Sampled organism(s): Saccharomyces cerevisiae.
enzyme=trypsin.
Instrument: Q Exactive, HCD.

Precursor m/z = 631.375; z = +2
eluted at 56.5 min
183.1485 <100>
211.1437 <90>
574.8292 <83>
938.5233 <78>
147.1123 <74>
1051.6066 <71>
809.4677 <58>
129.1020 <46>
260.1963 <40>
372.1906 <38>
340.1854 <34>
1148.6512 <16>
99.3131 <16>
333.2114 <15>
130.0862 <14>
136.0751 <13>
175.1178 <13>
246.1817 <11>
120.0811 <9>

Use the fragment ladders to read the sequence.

The precursor ion (m/z 631.375, charge 2+) has a neutral mass of 1260.735 Da.

y series, C-terminal residue first, counted from water plus a proton (19.018):
y1 147.1123: +128.0945 = K
y2 246.1817: +99.0694 = V
y3 333.2114: +87.0297 = S
y 809.4677: +476.2563 = a gap of unknown composition
y 938.5233: +129.0556 = E
y 1051.6066: +113.0833 = L/I
y 1148.6512: +97.0446 = P
Gap between the last y ion and the whole peptide (MH+): 113.09 = L/I

Sequence with mass gaps: LPLE<476.2563>SVK. L = Leu or Ile.

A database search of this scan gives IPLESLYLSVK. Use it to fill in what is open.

- SLYL: calculated 476.263, observed 476.2563
The peptide's calculated mass is 1260.733 Da.

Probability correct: 99%
Annotation:
147.1123 → y1
246.1817 → y2
333.2114 → y3
809.4677 → y7
938.5233 → y8
1051.6066 → y9
1148.6512 → y10
574.8292 → y10^2
211.1437 → b2
129.1020 → y1-H2O
130.0862 → y1-NH3
183.1485 → a2
340.1854 → int PLE
136.0751 → immonium Y